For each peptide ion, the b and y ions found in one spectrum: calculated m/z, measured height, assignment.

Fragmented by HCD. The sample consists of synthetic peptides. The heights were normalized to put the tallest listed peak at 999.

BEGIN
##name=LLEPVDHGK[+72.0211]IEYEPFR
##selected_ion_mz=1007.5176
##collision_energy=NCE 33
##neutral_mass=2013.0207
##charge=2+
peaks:
mz 175.119, intensity 215, annotation y1
mz 227.175, intensity 340, annotation b2
mz 356.218, intensity 73, annotation b3
mz 419.240, intensity 491, annotation y3
mz 453.271, intensity 42, annotation b4
mz 548.283, intensity 109, annotation y4
mz 552.339, intensity 22, annotation b5
mz 667.366, intensity 14, annotation b6
mz 674.338, intensity 246, annotation y10++
mz 711.346, intensity 236, annotation y5
mz 731.852, intensity 138, annotation y11++
mz 781.386, intensity 61, annotation y12++
mz 804.425, intensity 57, annotation b7
mz 829.912, intensity 999, annotation y13++
mz 840.389, intensity 264, annotation y6
mz 861.446, intensity 29, annotation b8
mz 894.434, intensity 86, annotation y14++
mz 950.976, intensity 45, annotation y15++
mz 953.473, intensity 282, annotation y7
mz 1061.563, intensity 82, annotation b9
mz 1153.589, intensity 181, annotation y8
mz 1174.647, intensity 35, annotation b10
mz 1210.610, intensity 781, annotation y9
mz 1303.689, intensity 31, annotation b11
mz 1347.669, intensity 448, annotation y10
mz 1462.696, intensity 257, annotation y11
mz 1466.753, intensity 18, annotation b12
mz 1561.765, intensity 74, annotation y12
mz 1595.795, intensity 62, annotation b13
mz 1658.817, intensity 249, annotation y13
mz 1787.860, intensity 22, annotation y14
END

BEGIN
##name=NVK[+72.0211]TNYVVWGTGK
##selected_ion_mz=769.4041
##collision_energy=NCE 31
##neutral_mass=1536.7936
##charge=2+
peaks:
mz 147.113, intensity 366, annotation y1
mz 204.134, intensity 496, annotation y2
mz 214.119, intensity 596, annotation b2
mz 305.182, intensity 128, annotation y3
mz 362.203, intensity 879, annotation y4
mz 414.235, intensity 999, annotation b3
mz 446.232, intensity 9, annotation b7++
mz 512.267, intensity 177, annotation y9++
mz 515.282, intensity 272, annotation b4
mz 548.283, intensity 914, annotation y5
mz 647.351, intensity 491, annotation y6
mz 662.848, intensity 27, annotation y11++
mz 667.841, intensity 10, annotation b11++
mz 746.420, intensity 324, annotation y7
mz 792.389, intensity 147, annotation b6
mz 891.457, intensity 63, annotation b7
mz 909.483, intensity 274, annotation y8
mz 1023.526, intensity 343, annotation y9
mz 1124.573, intensity 680, annotation y10
mz 1324.690, intensity 429, annotation y11
END

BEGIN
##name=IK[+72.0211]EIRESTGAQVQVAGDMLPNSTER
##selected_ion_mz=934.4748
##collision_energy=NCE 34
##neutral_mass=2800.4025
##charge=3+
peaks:
mz 175.119, intensity 321, annotation y1
mz 314.207, intensity 176, annotation b2
mz 352.172, intensity 34, annotation y6++
mz 405.209, intensity 31, annotation y3
mz 443.250, intensity 95, annotation b3
mz 492.241, intensity 65, annotation y4
mz 543.793, intensity 123, annotation b9++
mz 579.312, intensity 155, annotation b10++
mz 643.341, intensity 491, annotation b11++
mz 692.875, intensity 98, annotation b12++
mz 703.337, intensity 999, annotation y6
mz 712.435, intensity 49, annotation b5
mz 756.904, intensity 44, annotation b13++
mz 806.439, intensity 35, annotation b14++
mz 816.421, intensity 254, annotation y7
mz 841.478, intensity 50, annotation b6
mz 928.510, intensity 86, annotation b7
mz 947.461, intensity 428, annotation y8
mz 1029.557, intensity 109, annotation b8
mz 1062.488, intensity 157, annotation y9
mz 1086.579, intensity 119, annotation b9
mz 1098.570, intensity 202, annotation b20++
mz 1119.510, intensity 704, annotation y10
mz 1157.616, intensity 454, annotation b10
mz 1190.547, intensity 854, annotation y11
mz 1285.675, intensity 403, annotation b11
mz 1289.615, intensity 420, annotation y12
mz 1384.743, intensity 216, annotation b12
mz 1417.674, intensity 167, annotation y13
mz 1512.802, intensity 76, annotation b13
END

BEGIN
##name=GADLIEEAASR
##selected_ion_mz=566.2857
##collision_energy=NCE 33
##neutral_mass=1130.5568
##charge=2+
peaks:
mz 129.066, intensity 270, annotation b2
mz 175.119, intensity 803, annotation y1
mz 244.093, intensity 723, annotation b3
mz 333.188, intensity 55, annotation y3
mz 357.177, intensity 208, annotation b4
mz 404.225, intensity 223, annotation y4
mz 533.268, intensity 544, annotation y5
mz 599.304, intensity 136, annotation b6
mz 662.310, intensity 999, annotation y6
mz 775.394, intensity 482, annotation y7
mz 888.479, intensity 60, annotation y8
END

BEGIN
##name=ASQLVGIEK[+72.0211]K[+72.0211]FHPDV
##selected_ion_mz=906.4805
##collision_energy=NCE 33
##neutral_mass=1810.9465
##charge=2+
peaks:
mz 159.076, intensity 69, annotation b2
mz 287.135, intensity 999, annotation b3
mz 330.166, intensity 353, annotation y3
mz 400.219, intensity 646, annotation b4
mz 467.225, intensity 297, annotation y4
mz 499.287, intensity 108, annotation b5
mz 614.293, intensity 177, annotation y5
mz 814.409, intensity 308, annotation y6
mz 1014.525, intensity 252, annotation y7
mz 1143.568, intensity 283, annotation y8
mz 1256.652, intensity 185, annotation y9
mz 1313.674, intensity 979, annotation y10
mz 1412.742, intensity 313, annotation y11
mz 1525.826, intensity 79, annotation y12
END